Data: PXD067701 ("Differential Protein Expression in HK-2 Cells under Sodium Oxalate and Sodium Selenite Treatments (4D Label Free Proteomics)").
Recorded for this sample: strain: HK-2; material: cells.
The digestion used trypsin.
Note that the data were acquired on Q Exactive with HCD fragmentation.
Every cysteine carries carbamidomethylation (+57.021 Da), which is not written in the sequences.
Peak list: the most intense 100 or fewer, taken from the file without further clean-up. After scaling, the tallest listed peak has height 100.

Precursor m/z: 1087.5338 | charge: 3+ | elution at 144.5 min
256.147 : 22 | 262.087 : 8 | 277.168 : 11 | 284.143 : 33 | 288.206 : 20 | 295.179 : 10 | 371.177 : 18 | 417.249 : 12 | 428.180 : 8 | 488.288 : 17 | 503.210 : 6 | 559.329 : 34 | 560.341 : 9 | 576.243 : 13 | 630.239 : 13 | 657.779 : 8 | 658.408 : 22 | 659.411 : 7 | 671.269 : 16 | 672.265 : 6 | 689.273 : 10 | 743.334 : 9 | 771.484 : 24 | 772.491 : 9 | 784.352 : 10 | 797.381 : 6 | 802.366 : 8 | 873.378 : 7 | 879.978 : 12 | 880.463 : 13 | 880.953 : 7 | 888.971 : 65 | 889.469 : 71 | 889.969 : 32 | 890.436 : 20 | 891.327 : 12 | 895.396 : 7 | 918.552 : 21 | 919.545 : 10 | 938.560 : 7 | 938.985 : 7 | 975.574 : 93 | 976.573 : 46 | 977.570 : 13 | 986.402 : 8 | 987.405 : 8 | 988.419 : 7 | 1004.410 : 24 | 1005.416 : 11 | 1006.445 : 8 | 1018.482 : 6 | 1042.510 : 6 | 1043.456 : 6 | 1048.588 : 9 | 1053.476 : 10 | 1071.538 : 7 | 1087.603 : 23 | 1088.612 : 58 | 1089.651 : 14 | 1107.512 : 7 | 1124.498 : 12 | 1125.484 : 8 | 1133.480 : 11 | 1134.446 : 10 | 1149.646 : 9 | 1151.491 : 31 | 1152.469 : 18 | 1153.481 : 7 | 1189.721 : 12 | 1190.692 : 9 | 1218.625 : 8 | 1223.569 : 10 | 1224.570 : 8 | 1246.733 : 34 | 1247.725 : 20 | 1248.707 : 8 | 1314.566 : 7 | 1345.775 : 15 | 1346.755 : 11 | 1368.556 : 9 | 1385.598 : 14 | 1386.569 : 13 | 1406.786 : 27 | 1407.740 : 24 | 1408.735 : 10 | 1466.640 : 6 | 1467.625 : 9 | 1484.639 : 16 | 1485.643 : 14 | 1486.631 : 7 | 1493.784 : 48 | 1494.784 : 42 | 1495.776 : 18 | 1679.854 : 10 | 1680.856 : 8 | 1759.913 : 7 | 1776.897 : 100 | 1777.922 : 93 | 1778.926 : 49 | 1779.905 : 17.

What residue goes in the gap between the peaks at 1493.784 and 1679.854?
The gap is 186.070, which matches tryptophan (W), residue mass 186.079.

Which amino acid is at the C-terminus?
It is arginine (R).

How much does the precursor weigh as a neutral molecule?
In daltons, 3259.580, from (m/z − 1.00728) × 3.

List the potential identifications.
  CTPSENSDLFYAVPWSCGTLGFLVAAEIR: 99%

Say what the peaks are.
288.206 y2, 417.249 y3, 488.288 y4, 559.329 y5, 658.408 y6, 771.484 y7, 918.552 y8, 975.574 y9, 1189.721 y11, 1246.733 y12, 1406.786 y13, 1493.784 y14, 1679.854 y15, 888.971 y16++, 262.087 b2, 689.273 b6, 891.327 b8, 1004.410 b9, 1151.491 b10, 1314.566 b11, 1385.598 b12, 1484.639 b13, 1759.913 y16-NH3, 879.978 y16-H2O++, 880.463 y16-NH3++, 986.402 b9-H2O, 1133.480 b10-H2O, 1134.446 b10-NH3, 1368.556 b12-NH3, 1466.640 b13-H2O, 1467.625 b13-NH3, 256.147 int(PW-CO), 284.143 int(PW), 371.177 int(PWS), 428.180 int(PSEN), 659.411 y6 iso1, 772.491 y7 iso1, 889.469 y16++ iso1, 889.969 y16++ iso2, 976.573 y9 iso1, 977.570 y9 iso2, 987.405 b9-H2O iso1, 1005.416 b9 iso1, 1247.725 y12 iso1, 1485.643 b13 iso1, 1494.784 y14 iso1, 1495.776 y14 iso2, 1680.856 y15 iso1

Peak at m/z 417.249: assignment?
The ion y3 gives the peak at m/z 417.249; it corresponds to the last 3 residues (EIR), charge 1+.

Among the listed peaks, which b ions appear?
b2, b6, b8, b9, b10, b11, b12 and b13.